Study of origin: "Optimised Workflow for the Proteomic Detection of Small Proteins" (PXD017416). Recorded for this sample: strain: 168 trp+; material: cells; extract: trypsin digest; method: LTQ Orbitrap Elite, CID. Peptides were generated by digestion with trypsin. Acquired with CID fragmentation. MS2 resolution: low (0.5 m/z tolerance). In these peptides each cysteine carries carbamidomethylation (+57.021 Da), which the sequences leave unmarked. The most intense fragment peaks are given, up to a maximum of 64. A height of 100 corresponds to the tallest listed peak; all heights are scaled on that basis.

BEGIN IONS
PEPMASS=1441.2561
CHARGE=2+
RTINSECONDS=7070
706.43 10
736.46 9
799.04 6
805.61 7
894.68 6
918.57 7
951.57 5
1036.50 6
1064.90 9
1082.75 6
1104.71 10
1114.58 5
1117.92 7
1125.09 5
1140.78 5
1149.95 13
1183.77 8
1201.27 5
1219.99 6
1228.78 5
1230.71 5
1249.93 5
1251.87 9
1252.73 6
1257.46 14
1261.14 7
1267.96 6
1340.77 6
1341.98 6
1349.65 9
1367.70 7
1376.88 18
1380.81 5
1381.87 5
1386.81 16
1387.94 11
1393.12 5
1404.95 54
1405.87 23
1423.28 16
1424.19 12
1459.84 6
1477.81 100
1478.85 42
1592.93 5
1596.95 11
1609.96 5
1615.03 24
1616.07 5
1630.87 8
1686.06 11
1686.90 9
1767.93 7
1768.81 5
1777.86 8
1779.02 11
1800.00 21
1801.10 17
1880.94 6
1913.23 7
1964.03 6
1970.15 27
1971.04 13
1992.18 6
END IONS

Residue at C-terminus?
It is lysine (K).

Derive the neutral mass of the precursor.
Multiplying (m/z − 1.00728) by 2 gives a neutral mass of 2880.498 Da.

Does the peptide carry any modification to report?
No modification to report.

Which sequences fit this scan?
ALAIGGTAVGTGINAHPEFGELVSEEITK
P(correct): 99%
Other contenders: none

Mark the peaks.
1477.81 is y13; 1404.95 is b16; 1478.85 is y13 isotope; 1970.15 is y18; 1615.03 is y14; 1405.87 is b16 isotope; 1800.00 is y16; 1376.88 is a16; 1801.10 is y16 isotope; 1386.81 is b16-H2O; 1257.46 is y25++; 1149.95 is y22++; 1971.04 is y18 isotope; 1779.02 is b19 isotope; 1686.06 is y15; 1596.95 is y14-H2O; 1104.71 is y10; 706.43 is y6; 736.46 is b9-H2O; 1349.65 is y27++; 1064.90 is y20++ or b13-H2O; 1686.90 is y15 isotope; 1251.87 is y11; 1777.86 is b19; 1630.87 is b18; 805.61 is y7; 1913.23 is y17; 918.57 is y8; 1964.03 is b21; 1252.73 is y11 isotope; 894.68 is b11-H2O; 1459.84 is y13-H2O; 1082.75 is b13; 1267.96 is b15; 1381.87 is y12 isotope; 1616.07 is y14 isotope; 1249.93 is b15-H2O; 1380.81 is y12; 951.57 is b12-H2O; 1228.78 is y24++

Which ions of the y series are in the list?
y6, y7, y8, y10, y11, y12, y13, y14, y15, y16, y17, y18, y22, y24, y25 and y27.

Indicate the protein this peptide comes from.
Fumarate hydratase class II (fumC, P07343), residues 222 to 250.

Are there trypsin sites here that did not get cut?
No.

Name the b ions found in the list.
b13, b15, b16, b18, b19 and b21.